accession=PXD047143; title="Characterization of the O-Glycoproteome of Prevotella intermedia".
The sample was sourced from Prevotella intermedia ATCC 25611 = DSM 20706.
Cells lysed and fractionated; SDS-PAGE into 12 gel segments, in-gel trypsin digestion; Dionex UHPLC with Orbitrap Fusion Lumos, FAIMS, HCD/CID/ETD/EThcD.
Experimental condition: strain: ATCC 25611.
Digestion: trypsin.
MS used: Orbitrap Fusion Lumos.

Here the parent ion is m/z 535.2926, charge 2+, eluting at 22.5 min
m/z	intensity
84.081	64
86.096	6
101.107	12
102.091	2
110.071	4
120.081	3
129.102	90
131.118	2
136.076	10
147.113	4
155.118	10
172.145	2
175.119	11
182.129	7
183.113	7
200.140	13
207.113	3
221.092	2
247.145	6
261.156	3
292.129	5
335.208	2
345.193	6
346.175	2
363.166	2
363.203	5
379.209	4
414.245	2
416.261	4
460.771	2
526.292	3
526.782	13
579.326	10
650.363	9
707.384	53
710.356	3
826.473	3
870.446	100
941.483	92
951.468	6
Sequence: KAYGAYQLR (confident, 99%)
Mods: none | Explained intensity: 75% | Bonds covered: 7 of 8 | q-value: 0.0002 | Peptide ends: one end was not made by the enzyme
Assigned peaks:
* 84.081 = Imm-K-NH3
* 86.096 = Imm-L/I
* 101.107 = a1+
* 136.076 = Imm-Y
* 172.145 = a2+
* 175.119 = y1+
* 182.129 = b2-H2O+
* 183.113 = b2-NH3+
* 200.140 = b2+
* 221.092 = int(YG)
* 292.129 = int(YQ)
* 335.208 = a3+
* 345.193 = b3-H2O+
* 346.175 = b3-NH3+
* 363.166 = int(AYQ)
* 363.203 = b3+
* 416.261 = y3+
* 526.292 = precursor-H2O++
* 526.782 = precursor-NH3++
* 579.326 = y4+
* 650.363 = y5+
* 707.384 = y6+
* 870.446 = y7+
* 941.483 = y8+